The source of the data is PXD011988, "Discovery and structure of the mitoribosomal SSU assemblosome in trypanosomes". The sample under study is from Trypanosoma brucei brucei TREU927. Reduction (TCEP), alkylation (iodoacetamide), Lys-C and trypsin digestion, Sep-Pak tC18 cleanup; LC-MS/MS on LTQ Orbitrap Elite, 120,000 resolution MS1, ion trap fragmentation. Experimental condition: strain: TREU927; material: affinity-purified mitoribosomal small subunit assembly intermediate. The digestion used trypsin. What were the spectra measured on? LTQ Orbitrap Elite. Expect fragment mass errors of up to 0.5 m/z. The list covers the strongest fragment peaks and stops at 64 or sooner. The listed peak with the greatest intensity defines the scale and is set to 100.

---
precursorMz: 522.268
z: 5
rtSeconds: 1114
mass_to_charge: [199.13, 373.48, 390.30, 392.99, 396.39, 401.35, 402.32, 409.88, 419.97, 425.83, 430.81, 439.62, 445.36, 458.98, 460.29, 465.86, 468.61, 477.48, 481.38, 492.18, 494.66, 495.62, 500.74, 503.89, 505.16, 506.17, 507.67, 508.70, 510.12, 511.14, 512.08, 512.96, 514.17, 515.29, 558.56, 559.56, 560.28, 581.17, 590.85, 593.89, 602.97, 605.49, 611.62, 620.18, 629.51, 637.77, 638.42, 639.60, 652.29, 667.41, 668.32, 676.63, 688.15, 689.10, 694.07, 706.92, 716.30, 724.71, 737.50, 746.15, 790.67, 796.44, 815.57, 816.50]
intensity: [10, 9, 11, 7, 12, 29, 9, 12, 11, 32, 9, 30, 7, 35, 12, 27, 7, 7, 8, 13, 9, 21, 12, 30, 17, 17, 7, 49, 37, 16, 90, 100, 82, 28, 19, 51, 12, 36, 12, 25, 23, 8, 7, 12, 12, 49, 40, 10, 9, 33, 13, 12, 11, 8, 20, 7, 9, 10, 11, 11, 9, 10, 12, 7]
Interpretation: RLVHLLQEQSENDEDDKAQAIR 90%
Modified residues: none
Monoisotopic mass: 2606.3049 Da
Matched intensity: 22%
Bonds covered: 7 of 21
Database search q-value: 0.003
Organism: Trypanosoma brucei
Neutral mass: 2606.304 Da
Ion assignments:
y7++: 401.35
y11+++: 425.83
b7++: 430.81
b11+++: 445.36
y8++: 458.98
y12+++: 468.61
b9++: 559.56
b10++ or b15+++: 602.97
y11++: 637.77
b11++: 667.41
b12++: 724.71
y13++: 746.15